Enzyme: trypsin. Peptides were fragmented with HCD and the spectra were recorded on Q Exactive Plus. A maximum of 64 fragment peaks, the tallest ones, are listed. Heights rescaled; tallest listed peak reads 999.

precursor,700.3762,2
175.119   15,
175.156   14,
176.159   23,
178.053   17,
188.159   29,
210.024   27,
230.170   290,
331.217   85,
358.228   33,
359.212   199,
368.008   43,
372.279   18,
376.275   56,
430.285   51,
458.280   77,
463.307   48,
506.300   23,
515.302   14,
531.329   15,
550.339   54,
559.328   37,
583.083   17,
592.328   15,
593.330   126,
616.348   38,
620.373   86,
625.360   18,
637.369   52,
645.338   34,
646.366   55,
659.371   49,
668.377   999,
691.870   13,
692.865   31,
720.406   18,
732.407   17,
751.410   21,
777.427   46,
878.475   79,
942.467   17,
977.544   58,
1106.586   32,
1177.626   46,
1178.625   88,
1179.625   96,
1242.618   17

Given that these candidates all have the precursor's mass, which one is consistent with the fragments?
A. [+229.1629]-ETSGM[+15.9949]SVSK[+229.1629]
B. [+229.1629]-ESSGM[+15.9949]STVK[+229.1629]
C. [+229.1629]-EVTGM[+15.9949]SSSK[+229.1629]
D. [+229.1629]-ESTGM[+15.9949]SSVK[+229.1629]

The answer is C. In terms of matched b and y ions, the counts are 3 for A, 2 for B, 9 for C and 2 for D.

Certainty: 99%
Marked peaks:
  668.377 precursor-CH4SO²⁺
  230.170 cleaved tag
  359.212 b1
  331.217 a1
  878.475 y7-CH4SO
  458.280 b2
  977.544 y8-CH4SO
  376.275 y1
  550.339 y3
  637.369 y4
  430.285 a2
  463.307 y2
  777.427 y6-CH4SO
  616.348 b4
  559.328 b3
  720.406 y5-CH4SO
  942.467 y7
  531.329 a3
  691.870 precursor-NH3²⁺